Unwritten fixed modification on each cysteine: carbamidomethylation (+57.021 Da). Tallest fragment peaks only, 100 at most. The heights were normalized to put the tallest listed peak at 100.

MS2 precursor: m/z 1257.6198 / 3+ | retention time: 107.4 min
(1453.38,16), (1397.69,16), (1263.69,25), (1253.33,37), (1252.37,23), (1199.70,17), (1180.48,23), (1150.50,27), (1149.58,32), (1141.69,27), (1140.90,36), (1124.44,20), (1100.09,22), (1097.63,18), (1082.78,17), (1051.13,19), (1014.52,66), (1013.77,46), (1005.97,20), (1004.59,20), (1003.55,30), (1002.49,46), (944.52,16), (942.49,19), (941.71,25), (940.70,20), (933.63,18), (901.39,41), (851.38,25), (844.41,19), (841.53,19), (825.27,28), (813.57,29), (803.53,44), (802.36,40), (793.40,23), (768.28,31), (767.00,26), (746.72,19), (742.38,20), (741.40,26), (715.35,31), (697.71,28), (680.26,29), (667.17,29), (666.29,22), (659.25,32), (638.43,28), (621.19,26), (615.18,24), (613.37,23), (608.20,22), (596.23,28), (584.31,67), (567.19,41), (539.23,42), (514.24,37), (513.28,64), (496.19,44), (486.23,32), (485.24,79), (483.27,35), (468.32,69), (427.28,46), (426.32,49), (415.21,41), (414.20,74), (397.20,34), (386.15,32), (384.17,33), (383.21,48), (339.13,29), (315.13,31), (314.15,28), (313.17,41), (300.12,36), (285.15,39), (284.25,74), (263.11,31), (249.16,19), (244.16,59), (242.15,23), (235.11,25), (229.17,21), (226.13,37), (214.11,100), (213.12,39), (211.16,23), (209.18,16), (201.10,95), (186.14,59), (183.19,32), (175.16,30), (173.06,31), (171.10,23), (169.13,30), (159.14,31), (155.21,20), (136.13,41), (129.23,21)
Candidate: AEVNVAPDAPWVFETTLADPQWAIFTVSSTTHGGR
Assignment confidence: 0.90
Elemental formula: C171H252N44O53
Precursor mass error: -0.0 ppm
Residues whose order the peaks leave open: A1-E2, P7-V12, F13-I24, S29-T31, H32-G34
Peak labels: 175.16 is y1 | 426.32 is y4 | 715.35 is y7 | 802.36 is y8 | 901.39 is y9 | 1002.49 is y10 | 1149.58 is y11 | 841.53 is y23^3+ | 201.10 is b2 | 300.12 is b3 | 414.20 is b4 | 513.28 is b5 | 584.31 is b6 | 214.11 is y2-H2O | 397.20 is b4-NH3 | 173.06 is a2 | 159.14 is immonium W | 1003.55 is y10 iso1

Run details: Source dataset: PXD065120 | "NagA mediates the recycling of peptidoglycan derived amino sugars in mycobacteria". In terms of species, the sample is from Mycolicibacterium smegmatis. Recorded for this sample: material: whole cells; medium: Middlebrook 7H9; time: mid-exponential phase (OD600 0.8); genotype: nagA deletion mutant. Peptides were produced with trypsin as the protease. The mass spectrometer used for acquisition was Orbitrap Fusion. Fragment masses are of low resolution, good to about 0.5 m/z.